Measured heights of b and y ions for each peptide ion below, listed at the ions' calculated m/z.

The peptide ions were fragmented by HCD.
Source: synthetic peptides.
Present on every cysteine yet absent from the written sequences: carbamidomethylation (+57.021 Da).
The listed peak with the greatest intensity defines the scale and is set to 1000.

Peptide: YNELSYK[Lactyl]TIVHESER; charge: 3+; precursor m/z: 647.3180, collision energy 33
175.119, 355 y1
278.114, 608 b2
304.162, 136 y2
329.151, 103 y5^2
391.194, 206 y3
407.156, 275 b3
435.227, 43 y7^2
485.751, 103 y8^2
520.236, 283 y4
520.240, 283 b4
585.809, 414 y9^2
657.295, 777 y5
667.341, 329 y10^2
710.857, 618 y11^2
710.859, 618 b11^2
756.363, 736 y6
767.399, 238 y12^2
770.336, 49 b6
831.920, 178 y13^2
869.448, 460 y7
888.942, 94 y14^2
970.495, 1000 y8
1170.611, 371 y9
1333.675, 153 y10
1420.707, 171 y11
1420.711, 171 b11

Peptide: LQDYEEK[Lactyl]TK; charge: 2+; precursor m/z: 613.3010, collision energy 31
147.113, 101 y1
242.150, 501 b2
248.160, 152 y2
357.177, 187 b3
435.216, 32 y6^2
448.277, 215 y3
520.240, 8 b4
540.248, 7 b8^2
556.759, 41 y8^2
577.319, 236 y4
649.283, 2 b5
706.362, 243 y5
778.325, 1 b6
869.425, 279 y6
978.441, 4 b7
984.452, 1000 y7
1079.489, 3 b8
1112.511, 94 y8

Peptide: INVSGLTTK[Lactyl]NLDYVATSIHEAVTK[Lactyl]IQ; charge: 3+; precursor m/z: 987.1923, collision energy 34
147.076, 1000 y1
228.134, 551 b2
260.160, 531 y2
327.203, 218 b3
414.235, 178 b4
471.256, 153 b5
584.340, 175 b6
1273.671, 170 y22^2
1328.706, 119 b12

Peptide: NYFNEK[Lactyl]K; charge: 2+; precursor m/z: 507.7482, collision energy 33
147.113, 149 y1
278.114, 139 b2
347.229, 467 y2
369.195, 12 y5^2
425.182, 85 b3
450.727, 15 y6^2
476.271, 148 y3
590.314, 552 y4
737.383, 1000 y5
900.446, 82 y6

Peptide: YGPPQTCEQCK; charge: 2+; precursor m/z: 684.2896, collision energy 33
147.113, 53 y1
221.092, 42 b2
307.143, 120 y2
318.145, 25 b3
362.641, 9 y5^2
415.198, 12 b4
435.202, 38 y3
477.194, 8 y7^2
525.721, 256 y8^2
543.256, 11 b5
564.245, 30 y4
574.247, 1000 y9^2
602.758, 48 y10^2
724.275, 70 y5
825.323, 182 y6
953.382, 75 y7
1050.434, 581 y8
1147.487, 70 y9
1204.509, 42 y10

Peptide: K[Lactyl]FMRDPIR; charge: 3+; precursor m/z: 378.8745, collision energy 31
175.119, 424 y1
193.132, 24 y3^2
250.645, 8 y4^2
288.203, 54 y2
318.170, 96 b4^2
328.696, 155 y5^2
348.192, 44 b2
375.684, 69 b5^2
385.256, 507 y3
394.216, 590 y6^2
424.210, 15 b6^2
467.750, 1000 y7^2
500.283, 62 y4
635.333, 7 b4
750.360, 22 b5